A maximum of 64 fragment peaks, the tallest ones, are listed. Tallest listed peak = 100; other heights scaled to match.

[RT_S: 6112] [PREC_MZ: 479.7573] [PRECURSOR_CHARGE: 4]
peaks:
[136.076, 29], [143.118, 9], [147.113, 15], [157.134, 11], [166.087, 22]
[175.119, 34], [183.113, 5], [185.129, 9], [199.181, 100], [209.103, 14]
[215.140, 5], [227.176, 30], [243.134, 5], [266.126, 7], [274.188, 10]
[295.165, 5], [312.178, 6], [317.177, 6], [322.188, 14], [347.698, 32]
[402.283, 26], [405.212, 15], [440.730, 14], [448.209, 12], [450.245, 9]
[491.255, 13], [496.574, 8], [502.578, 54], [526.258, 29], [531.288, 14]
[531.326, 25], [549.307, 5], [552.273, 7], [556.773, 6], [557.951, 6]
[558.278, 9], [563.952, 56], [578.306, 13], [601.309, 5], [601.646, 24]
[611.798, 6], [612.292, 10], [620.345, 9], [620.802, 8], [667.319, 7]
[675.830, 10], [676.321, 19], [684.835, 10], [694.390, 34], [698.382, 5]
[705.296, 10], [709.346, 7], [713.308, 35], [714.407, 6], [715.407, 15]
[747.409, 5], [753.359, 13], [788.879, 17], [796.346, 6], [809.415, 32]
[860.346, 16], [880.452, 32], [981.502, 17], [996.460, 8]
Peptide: LLLAHQQMTADYEKVR - 0.99
Modifications: none | Calculated mass: 1914.9986 Da | Error: +0.8 ppm | Bonds covered: 15 of 15 | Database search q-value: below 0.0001 | Protein's organism: Drosophila melanogaster | Observed mass: 1915.000 Da | Order not shown by the fragments: none
Fragment matches: [(136.076, "immonium Y"), (157.134, "internal LA-CO"), (175.119, "y1"), (185.129, "internal LA"), (199.181, "a2"), (209.103, "internal AH"), (227.176, "b2"), (266.126, "internal HQ"), (274.188, "y2"), (322.188, "internal LAH"), (347.698, "y5++"), (402.283, "y3"), (405.212, "y6++"), (440.730, "y7++"), (450.245, "internal LAHQ"), (491.255, "y8++"), (502.578, "y12+++"), (526.258, "y13+++"), (531.326, "y4"), (556.773, "y9++"), (563.952, "y14+++"), (601.646, "y15+++"), (611.798, "y10-H2O++"), (612.292, "y10-NH3++"), (620.802, "y10++"), (675.830, "y11-H2O++"), (676.321, "y11-NH3++"), (684.835, "y11++"), (694.390, "y5"), (753.359, "y12++"), (788.879, "y13++"), (809.415, "y6"), (880.452, "y7"), (981.502, "y8")]

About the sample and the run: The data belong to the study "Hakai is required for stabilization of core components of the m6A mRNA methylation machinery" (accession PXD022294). The biological source of the sample is Drosophila melanogaster. Conditions of this sample: strain: S2R+; material: cells; genotype: control knockdown (lacZ dsRNA). Cleavage enzyme: trypsin. The instrument in this experiment was Q Exactive Plus; ions were fragmented by HCD.